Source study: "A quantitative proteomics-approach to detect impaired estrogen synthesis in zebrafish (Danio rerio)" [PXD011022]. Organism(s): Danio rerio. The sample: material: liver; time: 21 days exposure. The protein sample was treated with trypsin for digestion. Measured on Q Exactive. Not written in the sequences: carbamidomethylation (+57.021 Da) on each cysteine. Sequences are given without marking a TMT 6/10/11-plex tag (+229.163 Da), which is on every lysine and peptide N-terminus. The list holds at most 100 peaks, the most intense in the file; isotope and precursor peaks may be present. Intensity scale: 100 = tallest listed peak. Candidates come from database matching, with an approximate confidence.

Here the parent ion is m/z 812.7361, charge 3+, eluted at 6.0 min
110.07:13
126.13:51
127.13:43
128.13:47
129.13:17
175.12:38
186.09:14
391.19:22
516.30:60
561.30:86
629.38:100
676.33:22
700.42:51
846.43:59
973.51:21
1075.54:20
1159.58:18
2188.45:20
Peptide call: GTAGLAGTDGETTTQGLDGLSER - 99%
Chemical formula: C96[13C]4H167N28[15N]O41 | Precursor mass error: -4.7 ppm | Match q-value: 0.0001 | Protein's organism: Danio rerio | Order not shown by the fragments: G1-G4, G7-D9, G10-E11, T14-Q15, G16-L17, G19-L20, S21-E22
Ion assignments:
- 175.12: y(1)
- 391.19: y(3)
- 561.30: y(5)
- 676.33: y(6)
- 846.43: y(8)
- 1075.54: y(10)
- 516.30: b(4)
- 629.38: b(5)
- 700.42: b(6)
- 973.51: b(9)
- 1159.58: b(11)
- 186.09: QG internal
- 126.13: reporter
- 127.13: reporter
- 128.13: reporter
- 129.13: reporter